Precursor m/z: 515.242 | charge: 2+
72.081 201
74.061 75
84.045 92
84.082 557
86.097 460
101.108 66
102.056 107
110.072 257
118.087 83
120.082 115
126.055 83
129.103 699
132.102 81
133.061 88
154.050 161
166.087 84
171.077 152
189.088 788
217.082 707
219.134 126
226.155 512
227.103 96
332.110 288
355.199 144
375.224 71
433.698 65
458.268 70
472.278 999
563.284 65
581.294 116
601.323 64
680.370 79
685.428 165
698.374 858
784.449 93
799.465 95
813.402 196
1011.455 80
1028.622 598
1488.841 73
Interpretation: SEDPEPKEV (0.99)
Calculated mass: 1028.4662 Da
Protein's organism: Homo sapiens
Neutral mass: 1028.469 Da
Residues the ladder does not order: S1-E2, K7-E8
Matched peaks: 72.081: imm V | 84.045: imm E-H2O | 84.082: imm K-NH3 | 101.108: imm K | 102.056: imm E | 118.087: y1 | 189.088: a2 | 217.082: b2 | 226.155: PK internal | 227.103: PE internal | 332.110: b3 | 355.199: EPK internal | 375.224: y3 | 472.278: y4 | 581.294: PEPKE internal | 601.323: y5 | 680.370: y6-H2O | 698.374: y6 | 813.402: y7

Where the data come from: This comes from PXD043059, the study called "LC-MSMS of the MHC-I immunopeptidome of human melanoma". The sample under study is from Homo sapiens. The sample: extract: MHC class I immunoprecipitated peptides. Protease: none. The experiment used orbitrap as its mass spectrometer.